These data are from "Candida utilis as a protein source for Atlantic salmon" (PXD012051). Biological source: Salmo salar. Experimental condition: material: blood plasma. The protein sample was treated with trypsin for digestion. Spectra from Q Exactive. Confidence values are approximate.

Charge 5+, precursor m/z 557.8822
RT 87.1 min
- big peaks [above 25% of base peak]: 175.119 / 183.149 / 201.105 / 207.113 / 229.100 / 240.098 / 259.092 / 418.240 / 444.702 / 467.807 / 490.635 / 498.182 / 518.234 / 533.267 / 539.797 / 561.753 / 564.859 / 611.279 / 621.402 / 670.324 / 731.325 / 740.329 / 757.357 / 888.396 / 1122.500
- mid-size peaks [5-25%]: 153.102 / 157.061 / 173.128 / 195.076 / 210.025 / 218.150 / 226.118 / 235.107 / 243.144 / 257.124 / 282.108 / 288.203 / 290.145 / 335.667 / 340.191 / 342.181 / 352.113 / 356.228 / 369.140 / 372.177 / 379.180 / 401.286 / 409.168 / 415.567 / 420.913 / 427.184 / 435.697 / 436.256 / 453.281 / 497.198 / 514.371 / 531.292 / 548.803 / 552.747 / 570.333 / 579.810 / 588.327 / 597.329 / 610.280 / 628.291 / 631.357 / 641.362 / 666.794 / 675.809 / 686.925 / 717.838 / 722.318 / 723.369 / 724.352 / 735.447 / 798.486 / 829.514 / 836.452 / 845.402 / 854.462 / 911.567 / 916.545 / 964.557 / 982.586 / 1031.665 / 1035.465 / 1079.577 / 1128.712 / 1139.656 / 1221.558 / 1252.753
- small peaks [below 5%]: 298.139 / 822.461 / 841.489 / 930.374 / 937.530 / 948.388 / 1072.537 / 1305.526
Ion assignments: 175.119 (y1 +R) | 290.145 (y2 +D) | 418.240 (y3 +K) | 533.267 (y4 +D) | 670.324 (y5 +H) | 335.667 (y5++) | 757.357 (y6 +S) | 379.180 (y6++) | 888.396 (y7 +M) | 444.702 (y7++) | 1035.465 (y8 +F) | 518.234 (y8++) | 1122.500 (y9 +S) | 561.753 (y9++) | 1221.558 (y10 +V) | 611.279 (y10++) | 675.809 (y11++ +E) | 740.329 (y12++ +E) | 845.402 (y14++ +PI) | 257.124 (b2 +QQ) | 628.291 (b5 +EEL) | 854.462 (b7 +LL) | 548.803 (b9++ +KN) | 597.329 (b10++ +P) | 435.697 (y7-H2O++) | 552.747 (y9-H2O++) | 731.325 (y12-H2O++) | 240.098 (b2-NH3) | 369.140 (b3-NH3) | 497.198 (b4-H2O) | 498.182 (b4-NH3) | 610.280 (b5-H2O) | 723.369 (b6-H2O) | 724.352 (b6-NH3) | 836.452 (b7-H2O) | 1079.577 (b9-NH3) | 539.797 (b9-H2O++) | 588.327 (b10-H2O++) | 207.113 (internal SF-CO) | 235.107 (internal SF) | 243.144 (internal KN) | 259.092 (internal EE) | 356.228 (internal LKN) | 372.177 (internal EEL) | 453.281 (internal LKNP)
Assignment: QQEELLLKNPIEEVSFMSHDKDR
ID confidence: 0.99
Modified residues: none; Elemental formula: C120H193N33O41S; Calculated monoisotopic mass: 2784.3752 Da; Mass error: -0.2 ppm; Cleavages seen: 17 of 22; Neutral mass: 2784.375 Da; Order taken from the database: E3-L5, K8-N9